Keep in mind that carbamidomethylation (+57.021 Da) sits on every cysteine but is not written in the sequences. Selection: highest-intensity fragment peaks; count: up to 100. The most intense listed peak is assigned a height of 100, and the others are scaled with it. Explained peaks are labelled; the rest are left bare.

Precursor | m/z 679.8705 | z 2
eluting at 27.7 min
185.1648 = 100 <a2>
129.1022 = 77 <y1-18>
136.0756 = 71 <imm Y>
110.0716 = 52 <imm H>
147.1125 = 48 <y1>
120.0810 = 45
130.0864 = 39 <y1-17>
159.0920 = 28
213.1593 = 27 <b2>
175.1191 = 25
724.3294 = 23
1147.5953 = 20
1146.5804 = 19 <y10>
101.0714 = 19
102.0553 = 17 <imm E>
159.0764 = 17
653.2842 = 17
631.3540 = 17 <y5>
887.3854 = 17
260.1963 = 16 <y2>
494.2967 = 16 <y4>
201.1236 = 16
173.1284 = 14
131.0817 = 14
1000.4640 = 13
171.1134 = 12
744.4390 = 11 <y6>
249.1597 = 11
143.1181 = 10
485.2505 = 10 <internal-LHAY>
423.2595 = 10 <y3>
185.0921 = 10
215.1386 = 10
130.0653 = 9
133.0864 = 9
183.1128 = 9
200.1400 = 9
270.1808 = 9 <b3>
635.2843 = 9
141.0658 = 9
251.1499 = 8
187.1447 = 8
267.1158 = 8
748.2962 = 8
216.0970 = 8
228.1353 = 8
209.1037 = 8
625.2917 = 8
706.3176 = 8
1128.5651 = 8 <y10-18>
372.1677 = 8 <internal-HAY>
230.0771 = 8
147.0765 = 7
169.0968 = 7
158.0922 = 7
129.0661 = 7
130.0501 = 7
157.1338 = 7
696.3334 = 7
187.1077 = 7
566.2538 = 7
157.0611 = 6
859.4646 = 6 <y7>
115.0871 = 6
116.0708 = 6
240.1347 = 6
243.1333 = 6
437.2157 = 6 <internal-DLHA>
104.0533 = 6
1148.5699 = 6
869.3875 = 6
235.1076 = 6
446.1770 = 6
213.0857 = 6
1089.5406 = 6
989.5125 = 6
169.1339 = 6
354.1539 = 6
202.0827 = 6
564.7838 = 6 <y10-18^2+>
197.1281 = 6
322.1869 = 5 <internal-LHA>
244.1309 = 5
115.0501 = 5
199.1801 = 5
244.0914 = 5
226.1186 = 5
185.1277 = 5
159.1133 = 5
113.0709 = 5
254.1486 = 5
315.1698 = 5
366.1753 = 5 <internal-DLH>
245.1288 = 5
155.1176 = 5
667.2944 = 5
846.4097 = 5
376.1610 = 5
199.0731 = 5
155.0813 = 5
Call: VLGTEDLHAYLK, confident
Mods: none; Theoretical neutral mass: 1357.7242 Da; Bond coverage: 9 of 11; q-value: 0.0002; From protein: non-specific serine/threonine protein kinase (PF3D7_1108400, Q8IIR9); Neutral mass: 1357.726 Da; Stretches of unproven order: V1-L2, T4-E5

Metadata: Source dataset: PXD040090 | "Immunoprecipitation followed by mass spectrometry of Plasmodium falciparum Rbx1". The sample analysed here came from Plasmodium falciparum 3D7. Sample conditions: genotype: episomal PfRbx1-myc expression; treatment: Myc-Trap immunoprecipitation; extract: anti-Myc immunoprecipitate eluate. The proteins were cleaved with trypsin. MS instrument: Q Exactive HF | fragmentation: HCD.